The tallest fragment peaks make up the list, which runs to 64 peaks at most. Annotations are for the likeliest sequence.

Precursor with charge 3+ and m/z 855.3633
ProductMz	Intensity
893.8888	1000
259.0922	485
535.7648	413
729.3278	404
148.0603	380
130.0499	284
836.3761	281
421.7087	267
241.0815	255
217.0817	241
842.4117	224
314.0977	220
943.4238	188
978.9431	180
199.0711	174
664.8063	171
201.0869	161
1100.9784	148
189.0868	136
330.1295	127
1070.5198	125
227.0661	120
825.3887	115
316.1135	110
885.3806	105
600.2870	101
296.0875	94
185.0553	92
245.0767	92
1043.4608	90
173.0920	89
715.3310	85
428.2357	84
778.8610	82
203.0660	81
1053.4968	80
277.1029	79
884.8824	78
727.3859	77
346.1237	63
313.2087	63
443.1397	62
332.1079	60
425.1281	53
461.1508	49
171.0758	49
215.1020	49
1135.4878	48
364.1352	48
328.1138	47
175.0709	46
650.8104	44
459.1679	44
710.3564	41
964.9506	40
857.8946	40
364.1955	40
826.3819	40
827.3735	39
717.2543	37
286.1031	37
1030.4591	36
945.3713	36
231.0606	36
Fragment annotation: y1 (148.0603), y2 (277.1029), y3 (364.1352), b2 (313.2087), b3 (428.2357), b6 (727.3859), b6(2+) (364.1955), b7 (842.4117), b7(2+) (421.7087), b9 (1070.5198), b9(2+) (535.7648), b10(2+) (600.2870), b11(2+) (664.8063), b12(2+) (729.3278), b13(2+) (778.8610), b14(2+) (836.3761), b15(2+) (893.8888), b16(2+) (943.4238), b17(2+) (978.9431), b18(2+) (1043.4608), b19(2+) (1100.9784), y1-18 (130.0499), y2-18 (259.0922), y3-18 (346.1237), y4-18 (461.1508), b6-17 (710.3564), b7-17 (825.3887), b9-17 (1053.4968), b14-18(2+) (827.3735), b15-18(2+) (884.8824), b15-17(2+) (885.3806), b20-18(2+) (1135.4878), int AE-28 (173.0920), int DS-28 (175.0709), int DS-18 (185.0553), int SE-28 (189.0868), int SE-18 (199.0711), int AE (201.0869), int DS (203.0660), int DV (215.1020), int SE (217.0817), int ED-18 (227.0661), int DD (231.0606), int ED (245.0767), int EDS-18 (314.0977), int AED (316.1135), int VDD (330.1295), int EDS (332.1079)
Best hit: RRDVAEDLDEEEVDDVAEDSEE (firm, 99%)
Modified residues: none | Molecular formula: C101H158N28O50 | Mass error: -0.0 ppm | Bond coverage: 17 of 21 | Protein: Small ribosomal subunit protein bS6 (rpsF, B4F275) | Protein positions: 110-131 | Residues the ladder does not order: V4-E6, L8-D9

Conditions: Species in the dataset: Candida albicans and Proteus mirabilis HI4320. Sample details: strain: HI4320; medium: KBM cell culture medium; treatment: none (unconditioned medium); time: 5 h. Proteolysis was carried out with trypsin. The instrument was Q Exactive HF.